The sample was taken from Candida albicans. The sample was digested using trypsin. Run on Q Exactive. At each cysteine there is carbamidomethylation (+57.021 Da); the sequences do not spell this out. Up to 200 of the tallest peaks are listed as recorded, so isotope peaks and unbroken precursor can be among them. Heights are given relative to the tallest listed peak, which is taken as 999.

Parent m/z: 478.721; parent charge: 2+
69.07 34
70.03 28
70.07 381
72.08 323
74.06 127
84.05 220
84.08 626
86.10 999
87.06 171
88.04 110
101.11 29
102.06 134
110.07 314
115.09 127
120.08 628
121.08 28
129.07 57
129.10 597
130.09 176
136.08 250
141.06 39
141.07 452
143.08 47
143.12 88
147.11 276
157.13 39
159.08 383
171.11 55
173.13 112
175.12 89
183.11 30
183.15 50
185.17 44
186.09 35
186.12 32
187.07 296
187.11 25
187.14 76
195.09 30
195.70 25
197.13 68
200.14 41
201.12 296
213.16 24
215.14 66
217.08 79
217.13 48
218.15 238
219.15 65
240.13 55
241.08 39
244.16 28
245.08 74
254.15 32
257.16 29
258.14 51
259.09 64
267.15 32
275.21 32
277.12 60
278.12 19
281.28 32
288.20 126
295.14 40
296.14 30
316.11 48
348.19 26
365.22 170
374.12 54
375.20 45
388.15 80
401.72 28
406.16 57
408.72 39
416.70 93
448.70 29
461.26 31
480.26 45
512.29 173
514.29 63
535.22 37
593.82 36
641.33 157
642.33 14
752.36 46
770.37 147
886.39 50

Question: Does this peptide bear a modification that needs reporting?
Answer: None to report.

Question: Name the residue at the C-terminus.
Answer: Lysine [K].

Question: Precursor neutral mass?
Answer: By the relation M = (m/z − 1.00728) × 2, M is 955.427 Da.

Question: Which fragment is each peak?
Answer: 147.11 is y1, 218.15 is y2, 365.22 is y3, 512.29 is y4, 641.33 is y5, 770.37 is y6, 187.07 is b2, 316.11 is b3, 129.10 is y1-H2O, 130.09 is y1-NH3, 200.14 is y2-H2O, 201.12 is y2-NH3, 348.19 is y3-NH3, 752.36 is y6-H2O, 159.08 is a2, 374.12 is int. DEE, 388.15 is int. EEF-H2O, 406.16 is int. EEF, 84.05 is imm(E-H2O), 84.08 is imm(K-NH3), 88.04 is imm(D), 101.11 is imm(K), 102.06 is imm(E), 120.08 is imm(F), 121.08 is imm(F) isotope, 219.15 is y2 isotope, 642.33 is y5 isotope

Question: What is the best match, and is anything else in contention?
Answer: ADEEFFAK, probability 99%

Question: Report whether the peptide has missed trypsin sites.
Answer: The peptide contains none.

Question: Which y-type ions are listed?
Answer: y1, y2, y3, y4, y5 and y6.

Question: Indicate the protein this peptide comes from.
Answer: Fructose-bisphosphate aldolase (FBA1, Q9URB4), residues 125 to 132.